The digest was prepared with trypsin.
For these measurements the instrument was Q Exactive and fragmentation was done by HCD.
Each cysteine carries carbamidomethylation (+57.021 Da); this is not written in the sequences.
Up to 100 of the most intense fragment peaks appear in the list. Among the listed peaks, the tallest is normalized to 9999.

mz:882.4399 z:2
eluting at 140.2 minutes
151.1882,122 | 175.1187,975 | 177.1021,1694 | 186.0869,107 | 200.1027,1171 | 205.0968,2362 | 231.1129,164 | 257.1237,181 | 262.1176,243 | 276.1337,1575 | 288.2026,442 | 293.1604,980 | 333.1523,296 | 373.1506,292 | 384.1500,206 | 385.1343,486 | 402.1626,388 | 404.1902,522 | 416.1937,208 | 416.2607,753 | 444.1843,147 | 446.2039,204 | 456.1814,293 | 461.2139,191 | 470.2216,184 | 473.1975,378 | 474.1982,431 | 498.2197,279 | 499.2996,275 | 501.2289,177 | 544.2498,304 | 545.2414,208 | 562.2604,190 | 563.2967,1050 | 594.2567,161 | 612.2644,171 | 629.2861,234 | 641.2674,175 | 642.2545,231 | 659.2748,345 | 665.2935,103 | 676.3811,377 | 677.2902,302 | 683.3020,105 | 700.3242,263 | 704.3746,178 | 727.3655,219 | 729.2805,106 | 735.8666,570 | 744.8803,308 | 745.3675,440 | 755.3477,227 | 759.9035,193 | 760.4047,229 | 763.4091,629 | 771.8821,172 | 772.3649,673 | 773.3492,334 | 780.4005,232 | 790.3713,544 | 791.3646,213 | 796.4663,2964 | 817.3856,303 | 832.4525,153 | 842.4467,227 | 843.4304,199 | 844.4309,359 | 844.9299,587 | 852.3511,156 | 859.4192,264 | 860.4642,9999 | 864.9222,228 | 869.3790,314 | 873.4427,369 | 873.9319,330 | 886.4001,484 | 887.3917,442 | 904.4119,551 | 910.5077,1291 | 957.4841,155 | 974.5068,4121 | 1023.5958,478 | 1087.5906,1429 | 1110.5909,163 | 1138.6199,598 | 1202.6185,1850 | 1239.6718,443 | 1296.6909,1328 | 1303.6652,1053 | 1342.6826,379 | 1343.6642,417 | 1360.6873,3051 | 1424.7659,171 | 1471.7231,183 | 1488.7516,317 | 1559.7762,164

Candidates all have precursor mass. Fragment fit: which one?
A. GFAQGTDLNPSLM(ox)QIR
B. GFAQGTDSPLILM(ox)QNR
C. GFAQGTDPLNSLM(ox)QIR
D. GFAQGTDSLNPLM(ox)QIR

The answer is A.

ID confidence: confident, 99%
Ion assignments:
m/z 175.1187: y1
m/z 177.1021: a2
m/z 186.0869: int(QG)
m/z 200.1027: int(AQ)
m/z 205.0968: b2
m/z 257.1237: int(AQG)
m/z 276.1337: b3
m/z 288.2026: y2
m/z 402.1626: int(QGTD)
m/z 404.1902: b4
m/z 416.2607: y3
m/z 444.1843: b5-NH3
m/z 461.2139: b5
m/z 499.2996: y4-CH4SO
m/z 544.2498: b6-H2O
m/z 562.2604: b6
m/z 563.2967: y4
m/z 659.2748: b7-H2O
m/z 676.3811: y5
m/z 677.2902: b7
m/z 735.8666: y13-H2O^2
m/z 744.8803: y13^2
m/z 763.4091: y6
m/z 771.8821: y14-NH3^2
m/z 772.3649: b8-H2O
m/z 773.3492: b8-NH3
m/z 780.4005: y14^2
m/z 790.3713: b8
m/z 796.4663: y7-CH4SO
m/z 842.4467: y7-H2O
m/z 843.4304: y7-NH3
m/z 844.9299: y15-H2O^2
m/z 860.4642: y7
m/z 873.9319: precursor-NH3^2
m/z 886.4001: b9-H2O
m/z 887.3917: b9-NH3
m/z 904.4119: b9
m/z 910.5077: y8-CH4SO
m/z 957.4841: y8-NH3
m/z 974.5068: y8
m/z 1023.5958: y9-CH4SO
m/z 1087.5906: y9
m/z 1138.6199: y10-CH4SO
m/z 1202.6185: y10
m/z 1239.6718: y11-CH4SO
m/z 1296.6909: y12-CH4SO
m/z 1303.6652: y11
m/z 1342.6826: y12-H2O
m/z 1343.6642: y12-NH3
m/z 1360.6873: y12
m/z 1471.7231: y13-NH3
m/z 1488.7516: y13
m/z 1559.7762: y14